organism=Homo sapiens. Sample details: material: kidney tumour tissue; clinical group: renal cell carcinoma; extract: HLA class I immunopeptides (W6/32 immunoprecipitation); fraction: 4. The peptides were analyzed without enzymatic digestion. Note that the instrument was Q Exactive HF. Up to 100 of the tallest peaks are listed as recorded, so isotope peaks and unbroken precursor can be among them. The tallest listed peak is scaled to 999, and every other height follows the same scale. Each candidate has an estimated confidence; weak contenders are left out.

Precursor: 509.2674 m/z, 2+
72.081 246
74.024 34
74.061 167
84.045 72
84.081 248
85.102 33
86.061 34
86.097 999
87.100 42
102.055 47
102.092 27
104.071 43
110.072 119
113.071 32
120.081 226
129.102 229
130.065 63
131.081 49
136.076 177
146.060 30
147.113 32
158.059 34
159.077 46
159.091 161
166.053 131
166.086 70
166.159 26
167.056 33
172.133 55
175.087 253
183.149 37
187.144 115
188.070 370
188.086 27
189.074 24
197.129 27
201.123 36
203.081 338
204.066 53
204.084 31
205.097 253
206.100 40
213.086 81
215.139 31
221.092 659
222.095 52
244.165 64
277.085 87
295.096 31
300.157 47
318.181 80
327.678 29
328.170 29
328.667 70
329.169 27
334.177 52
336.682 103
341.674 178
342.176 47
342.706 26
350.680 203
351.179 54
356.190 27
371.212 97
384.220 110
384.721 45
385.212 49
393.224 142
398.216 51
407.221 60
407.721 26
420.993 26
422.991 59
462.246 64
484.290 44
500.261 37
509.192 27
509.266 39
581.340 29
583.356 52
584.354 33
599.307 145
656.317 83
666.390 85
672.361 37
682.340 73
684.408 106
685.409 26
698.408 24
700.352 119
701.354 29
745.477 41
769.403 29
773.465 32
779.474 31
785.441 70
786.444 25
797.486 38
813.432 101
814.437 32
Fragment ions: 205.097 [y1+ +W]; 318.181 [y2+ +L]; 159.077 [b2+ +GT]; 462.246 [b4+ +FR]; 599.307 [b5+ +H]; 300.157 [b5++]; 700.352 [b6+ +T]; 350.680 [b6++]; 813.432 [b7+ +L]; 407.221 [b7++]; 682.340 [b6-H2O+]; 341.674 [b6-H2O++]; 398.216 [b7-H2O++]; 131.081 [a2+]; 672.361 [a6+]; 785.441 [a7+]; 500.261 [p-H2O++]; 509.266 [p++]; 74.061 [imm(T)]; 86.097 [imm(L/I)]; 110.072 [imm(H)]; 120.081 [imm(F)]; 159.091 [imm(W)]; 87.100 [imm(L/I) isotope]; 206.100 [y1+ isotope]; 342.176 [b6-H2O++ isotope]; 351.179 [b6++ isotope]; 407.721 [b7++ isotope]; 701.354 [b6+ isotope]; 786.444 [a7+ isotope]; 814.437 [b7+ isotope]
Best match: GTFRHTLW - 98%
PTMs: none | Chemical formula: C48H68N14O11 | Mass error: +1.0 ppm | Matched intensity: 39% | Neutral mass: 1016.520 Da | Order not fixed by the main ion series: G1-T2, F3-R4